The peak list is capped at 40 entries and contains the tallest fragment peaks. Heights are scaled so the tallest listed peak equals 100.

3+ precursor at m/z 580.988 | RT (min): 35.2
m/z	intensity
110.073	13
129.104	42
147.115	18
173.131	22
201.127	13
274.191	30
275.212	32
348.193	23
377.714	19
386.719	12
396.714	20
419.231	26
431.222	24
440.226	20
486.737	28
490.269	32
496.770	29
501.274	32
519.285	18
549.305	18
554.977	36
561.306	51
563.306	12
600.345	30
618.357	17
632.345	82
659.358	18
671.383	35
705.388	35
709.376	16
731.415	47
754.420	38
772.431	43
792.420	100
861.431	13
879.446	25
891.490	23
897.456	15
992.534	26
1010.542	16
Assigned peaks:
147.12 y1 +K
348.19 y4 +GSG
419.23 y5 +A
490.27 y6 +A
561.31 y7 +A
632.35 y8 +A
731.42 y9 +V
709.38 b7
897.46 b9 +ST
1010.54 b10 +L
129.10 y1-H2O
563.31 b6-H2O
879.45 b9-H2O
440.23 b9-H2O 2+
992.53 b10-H2O
496.77 b10-H2O 2+
110.07 Imm-H
Top hit: AIHTTGQSTLVAAAAGSGK (prob. 99%)
PTMs: none
Molecular formula: C73H125N23O26
Bonds covered: 9 of 18
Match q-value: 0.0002
Observed mass: 1739.942 Da

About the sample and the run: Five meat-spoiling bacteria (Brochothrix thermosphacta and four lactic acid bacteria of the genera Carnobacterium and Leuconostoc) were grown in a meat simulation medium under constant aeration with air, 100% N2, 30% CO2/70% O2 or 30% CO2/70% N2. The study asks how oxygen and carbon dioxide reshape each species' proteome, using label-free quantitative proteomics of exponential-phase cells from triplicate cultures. The sample: material: bacterial cells; medium: meat simulation medium; time: exponential growth phase. Digestion was done with trypsin. These are HCD spectra acquired on Q Exactive HF-X.